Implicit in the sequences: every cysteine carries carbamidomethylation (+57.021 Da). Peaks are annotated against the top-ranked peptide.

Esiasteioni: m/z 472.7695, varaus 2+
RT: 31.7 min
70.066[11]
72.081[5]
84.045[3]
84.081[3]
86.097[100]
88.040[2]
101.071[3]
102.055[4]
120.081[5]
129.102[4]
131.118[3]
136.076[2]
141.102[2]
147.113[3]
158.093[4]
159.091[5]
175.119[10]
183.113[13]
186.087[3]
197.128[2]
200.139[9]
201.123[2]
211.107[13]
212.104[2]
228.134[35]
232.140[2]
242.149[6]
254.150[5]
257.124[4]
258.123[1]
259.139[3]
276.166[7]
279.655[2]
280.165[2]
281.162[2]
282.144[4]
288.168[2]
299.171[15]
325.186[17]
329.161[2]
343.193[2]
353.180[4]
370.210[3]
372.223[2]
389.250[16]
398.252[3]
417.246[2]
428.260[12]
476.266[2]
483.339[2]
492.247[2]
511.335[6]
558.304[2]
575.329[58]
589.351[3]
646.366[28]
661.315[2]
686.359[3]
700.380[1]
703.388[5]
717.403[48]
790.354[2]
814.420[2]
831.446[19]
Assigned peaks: {"86.10": "L/I immonium", "158.09": "y1-NH3", "159.09": "W immonium", "175.12": "y1", "186.09": "internal NA", "200.14": "a2", "211.11": "b2-NH3", "228.13": "b2", "257.12": "internal NAA", "258.12": "internal AW", "259.14": "y2-NH3", "276.17": "y2", "279.66": "y4-NH3(2+)", "281.16": "b3-H2O", "282.14": "b3-NH3", "288.17": "y4(2+)", "299.17": "b3", "329.16": "internal AAW", "353.18": "b4-NH3", "370.21": "b4", "372.22": "y3-NH3", "389.25": "y3", "558.30": "y4-NH3", "575.33": "y4", "646.37": "y5", "700.38": "y6-NH3", "717.40": "y6", "814.42": "y7-NH3", "831.45": "y7"}
Candidate peptides:
* LNAAWLTR, probability 0.99
Elemental formula: C43H69N13O11 | Backbone bonds with an ion: 7 of 7 | Protein: Aminopeptidase (NEZAVI_LOCUS7688, A0A9P0MPH8) | Protein positions: 931-938 | Organism: Nezara viridula

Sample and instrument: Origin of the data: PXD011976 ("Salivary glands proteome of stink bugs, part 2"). This sample is of Nezara viridula origin. The protease used was trypsin. The experiment used Q Exactive Plus as its mass spectrometer.